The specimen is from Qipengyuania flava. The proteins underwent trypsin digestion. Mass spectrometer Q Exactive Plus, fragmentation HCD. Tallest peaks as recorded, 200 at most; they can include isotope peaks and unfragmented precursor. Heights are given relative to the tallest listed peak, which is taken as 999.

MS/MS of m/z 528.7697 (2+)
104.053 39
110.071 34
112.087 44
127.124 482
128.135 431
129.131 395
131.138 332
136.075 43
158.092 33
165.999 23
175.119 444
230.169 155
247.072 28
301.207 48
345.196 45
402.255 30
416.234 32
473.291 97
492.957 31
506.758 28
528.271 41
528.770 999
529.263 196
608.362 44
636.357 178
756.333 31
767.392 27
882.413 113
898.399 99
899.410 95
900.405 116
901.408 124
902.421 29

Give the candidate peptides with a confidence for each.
{"[TMT6plex]-ATAYMDR": "very strong, 99%"}

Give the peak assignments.
104.053 imm. M; 112.087 imm. R-NH3; 127.124 reporter; 128.135 reporter; 129.131 reporter; 131.138 reporter; 136.075 imm. Y; 158.092 y1-NH3; 175.119 y1; 230.169 intact tag; 247.072 MD internal; 301.207 b1; 402.255 b2; 473.291 b3; 528.770 precursor^2; 608.362 a4; 636.357 b4; 756.333 y6; 767.392 b5; 882.413 b6